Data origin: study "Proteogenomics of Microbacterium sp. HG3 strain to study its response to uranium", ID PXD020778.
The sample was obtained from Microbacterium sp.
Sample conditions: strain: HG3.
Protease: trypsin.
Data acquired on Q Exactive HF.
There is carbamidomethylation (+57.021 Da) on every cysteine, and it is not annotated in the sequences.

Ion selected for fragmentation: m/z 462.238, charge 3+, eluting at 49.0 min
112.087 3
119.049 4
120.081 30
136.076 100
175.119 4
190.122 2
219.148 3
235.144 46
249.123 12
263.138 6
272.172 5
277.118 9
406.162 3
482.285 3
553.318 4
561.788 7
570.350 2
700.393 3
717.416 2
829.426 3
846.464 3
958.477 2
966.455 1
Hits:
* YVFEEFAARPR (prob. 99%)
Modifications: none | Elemental formula: C65H93N17O17 | Backbone bonds with an ion: 6 of 10 | Measured neutral mass: 1383.692 Da | Order not shown by the fragments: Y1-V2, F3-E4, A7-R9
Fragment annotation:
m/z 175.119: y1
m/z 272.172: y2
m/z 570.350: y5
m/z 717.416: y6
m/z 846.464: y7
m/z 561.788: y9^2
m/z 263.138: b2
m/z 482.285: y4-NH3
m/z 553.318: y5-NH3
m/z 700.393: y6-NH3
m/z 829.426: y7-NH3
m/z 958.477: y8-NH3
m/z 235.144: a2
m/z 249.123: int(FE-CO)
m/z 277.118: int(FE)
m/z 406.162: int(FEE)
m/z 112.087: imm(R-NH3)
m/z 120.081: imm(F)
m/z 136.076: imm(Y)